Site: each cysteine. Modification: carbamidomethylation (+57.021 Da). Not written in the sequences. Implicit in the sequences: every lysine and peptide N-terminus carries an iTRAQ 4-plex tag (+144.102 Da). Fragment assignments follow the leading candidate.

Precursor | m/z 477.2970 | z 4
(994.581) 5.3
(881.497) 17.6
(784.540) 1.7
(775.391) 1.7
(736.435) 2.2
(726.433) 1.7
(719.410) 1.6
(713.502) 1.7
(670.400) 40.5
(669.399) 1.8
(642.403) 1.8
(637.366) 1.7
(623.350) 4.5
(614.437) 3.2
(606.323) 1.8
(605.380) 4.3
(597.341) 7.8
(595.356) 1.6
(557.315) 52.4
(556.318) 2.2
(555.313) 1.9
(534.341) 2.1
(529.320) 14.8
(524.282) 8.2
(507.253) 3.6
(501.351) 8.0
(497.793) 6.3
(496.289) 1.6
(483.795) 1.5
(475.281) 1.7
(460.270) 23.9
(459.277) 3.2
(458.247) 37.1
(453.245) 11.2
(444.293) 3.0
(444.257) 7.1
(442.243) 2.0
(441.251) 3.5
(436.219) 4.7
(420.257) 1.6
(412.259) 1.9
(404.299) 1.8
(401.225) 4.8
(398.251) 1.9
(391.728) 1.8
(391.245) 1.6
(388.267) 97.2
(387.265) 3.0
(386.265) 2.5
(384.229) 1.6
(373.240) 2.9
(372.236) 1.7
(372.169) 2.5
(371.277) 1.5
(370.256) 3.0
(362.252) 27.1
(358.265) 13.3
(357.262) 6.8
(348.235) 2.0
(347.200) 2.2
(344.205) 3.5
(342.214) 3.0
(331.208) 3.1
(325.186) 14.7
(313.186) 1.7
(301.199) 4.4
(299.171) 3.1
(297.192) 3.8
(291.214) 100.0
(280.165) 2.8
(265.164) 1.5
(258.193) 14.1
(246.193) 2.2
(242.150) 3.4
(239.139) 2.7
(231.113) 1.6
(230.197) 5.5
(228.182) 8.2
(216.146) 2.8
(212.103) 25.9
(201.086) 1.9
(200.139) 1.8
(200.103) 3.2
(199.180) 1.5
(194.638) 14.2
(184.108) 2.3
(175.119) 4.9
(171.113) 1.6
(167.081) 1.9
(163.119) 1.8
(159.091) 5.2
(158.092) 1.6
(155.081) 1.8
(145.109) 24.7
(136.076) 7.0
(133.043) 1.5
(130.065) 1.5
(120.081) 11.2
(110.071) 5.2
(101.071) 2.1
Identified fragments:
- y1, 291.214
- y2, 388.267
- b5, 557.315
- b6, 670.400
- b4, 458.247
- int. PN, 212.103
- whole tag, 145.109
- b8, 881.497
- a5, 529.320
- int. LPN, 325.186
- y2^2+, 194.638
- int. PNIQ, 453.245
- int. PNIQA, 524.282
- y3, 501.351
- b9, 994.581
- b3, 401.225
- int. PNIQAV, 623.350
- b2, 344.205
- int. IQ, 242.150
- int. QA, 200.103
- y4, 614.437
- int. QAV, 299.171
- y2-H2O, 370.256
- b1, 216.146
- int. PN-CO, 184.108
- immonium Q, 101.071
- a6, 642.403
- y5, 713.502
- y6, 784.540
- int. IQA, 313.186
- int. AV, 171.113
Peptide: AQGGVLPNIQAVLLPK
How sure: 0.99
Calculated monoisotopic mass: 1905.1655 Da | Precursor error: -3.5 ppm | Intensity explained: 65% | Backbone bonds with an ion: 14 of 15 | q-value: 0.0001 | Peptide ends: one end was not made by the enzyme | Order taken from the database: P7-N8

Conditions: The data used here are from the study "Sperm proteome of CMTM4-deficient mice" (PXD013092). The sample was sourced from Mus musculus. The enzyme used for digestion was trypsin. Which instrument? Q Exactive.